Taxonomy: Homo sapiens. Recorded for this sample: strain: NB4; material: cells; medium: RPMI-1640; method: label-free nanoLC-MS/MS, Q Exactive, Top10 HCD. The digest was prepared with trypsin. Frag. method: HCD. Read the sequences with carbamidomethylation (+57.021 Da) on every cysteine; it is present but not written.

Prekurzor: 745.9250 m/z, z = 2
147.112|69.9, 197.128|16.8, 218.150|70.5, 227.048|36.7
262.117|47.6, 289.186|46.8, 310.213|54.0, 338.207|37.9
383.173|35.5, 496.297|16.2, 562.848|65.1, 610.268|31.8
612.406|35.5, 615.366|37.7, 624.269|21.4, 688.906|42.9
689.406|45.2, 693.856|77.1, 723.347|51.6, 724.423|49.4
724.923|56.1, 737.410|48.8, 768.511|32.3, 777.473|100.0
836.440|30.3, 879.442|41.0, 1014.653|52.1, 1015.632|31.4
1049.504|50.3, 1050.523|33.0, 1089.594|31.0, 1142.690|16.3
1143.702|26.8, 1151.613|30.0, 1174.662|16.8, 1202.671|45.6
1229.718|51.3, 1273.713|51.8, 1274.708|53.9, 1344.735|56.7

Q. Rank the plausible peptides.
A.
* (carb)-AFSQFVRPLIAAK (firm, 99%)

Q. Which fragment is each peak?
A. 218.150 y2, 147.112 y1, 1344.735 b12, 1274.708 b11 isotope, 1014.653 y9, 1273.713 b11, 723.347 b6, 1229.718 y11, 737.410 precursor-NH3^2+, 262.117 b2, 289.186 y3, 1202.671 b10, 689.406 y12^2+ isotope, 688.906 y12^2+, 879.442 b7, 615.366 y11^2+, 612.406 y6, 768.511 y7, 1089.594 b9, 624.269 b5, 1174.662 a10, 1142.690 y10

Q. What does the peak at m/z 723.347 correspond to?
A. m/z 723.347, ion b6, the first 6 residues (AFSQFV), charge 1+.